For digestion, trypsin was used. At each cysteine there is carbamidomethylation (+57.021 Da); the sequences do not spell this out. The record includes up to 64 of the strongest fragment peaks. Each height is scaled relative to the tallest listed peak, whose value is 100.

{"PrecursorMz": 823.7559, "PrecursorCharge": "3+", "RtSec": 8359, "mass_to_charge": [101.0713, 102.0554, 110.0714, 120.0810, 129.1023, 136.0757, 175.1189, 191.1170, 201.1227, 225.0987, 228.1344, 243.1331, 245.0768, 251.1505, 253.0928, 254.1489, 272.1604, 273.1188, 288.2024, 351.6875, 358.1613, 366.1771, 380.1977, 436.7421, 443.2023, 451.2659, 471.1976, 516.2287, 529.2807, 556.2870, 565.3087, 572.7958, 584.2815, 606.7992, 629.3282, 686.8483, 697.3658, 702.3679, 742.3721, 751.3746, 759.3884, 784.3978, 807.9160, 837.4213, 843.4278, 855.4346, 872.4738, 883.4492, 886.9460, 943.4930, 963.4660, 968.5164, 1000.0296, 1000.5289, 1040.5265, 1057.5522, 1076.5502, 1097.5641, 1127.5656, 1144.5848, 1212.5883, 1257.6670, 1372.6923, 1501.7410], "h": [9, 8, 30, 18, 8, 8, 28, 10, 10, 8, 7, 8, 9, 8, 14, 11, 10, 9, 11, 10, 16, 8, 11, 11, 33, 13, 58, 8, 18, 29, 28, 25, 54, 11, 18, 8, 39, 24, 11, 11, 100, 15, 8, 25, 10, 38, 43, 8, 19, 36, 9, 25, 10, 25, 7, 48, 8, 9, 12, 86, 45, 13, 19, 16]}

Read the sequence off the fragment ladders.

Precursor (3+) at m/z 823.7559: neutral mass 2468.246 Da.

For the y series, read from the C-terminus and start from water plus a proton (19.018):
y1 175.1189: +156.1011 = R
y2 288.2024: +113.0835 = L/I
y3 451.2659: +163.0635 = Y
y4 565.3087: +114.0428 = N
y5 702.3679: +137.0592 = H
y6 759.3884: +57.0205 = G
y7 872.4738: +113.0854 = L/I
y8 1000.5289: +128.0551 = Q
y9 1057.5522: +57.0233 = G
y10 1144.5848: +87.0326 = S
y11 1257.6670: +113.0822 = L/I
y12 1372.6923: +115.0253 = D
y13 1501.7410: +129.0487 = E
Mass difference, last y ion to MH+: 967.51 = a stretch of undetermined residues

The b-ion series, read from the N-terminus, with a start of 1.007 (one proton):
b(n) 471.1976: +470.1903 = a stretch of undetermined residues
b(n) 584.2815: +113.0839 = L/I
b(n) 697.3658: +113.0843 = L/I
b(n) 784.3978: +87.0320 = S
b(n) 855.4346: +71.0368 = A
b(n) 968.5164: +113.0818 = L/I
b(n) 1097.5641: +129.0477 = E
b(n) 1212.5883: +115.0242 = D

Together the steps give [470.1903 Da]LLSALEDLSGQLGHNYLR, with each open stretch written as its mass. L stands for leucine or isoleucine, which have the same mass.

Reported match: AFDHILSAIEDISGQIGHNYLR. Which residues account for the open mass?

AFDH weighs 470.191, for the gap of 470.1903.
The peptide's calculated mass is 2468.245 Da.

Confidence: almost certain, 99%
Peak assignments: y1 175.1189; y2 288.2024; y3 451.2659; y4 565.3087; y5 702.3679; y5++ 351.6875; y6 759.3884; y6++ 380.1977; y7 872.4738; y7++ 436.7421; y8 1000.5289; y9 1057.5522; y9++ 529.2807; y10 1144.5848; y10++ 572.7958; y11 1257.6670; y12 1372.6923; y12++ 686.8483; y13 1501.7410; y13++ 751.3746; y14++ 807.9160; y15++ 843.4278; y16++ 886.9460; y17++ 943.4930; y18++ 1000.0296; b4 471.1976; b5 584.2815; b6 697.3658; b7 784.3978; b8 855.4346; b9 968.5164; b10 1097.5641; b11 1212.5883; b11++ 606.7992; y9-NH3 1040.5265; y10-NH3 1127.5656; b8-H2O 837.4213; a2 191.1170; a4 443.2023; a5 556.2870; LS internal 201.1227; DH-CO internal 225.0987; IE internal 243.1331; ED internal 245.0768; HI internal 251.1505; DH internal 253.0928; LSA-H2O internal 254.1489; LSA internal 272.1604; SGQ internal 273.1188; IED internal 358.1613; DHI internal 366.1771; Q immonium 101.0713; E immonium 102.0554; H immonium 110.0714; F immonium 120.0810; Y immonium 136.0757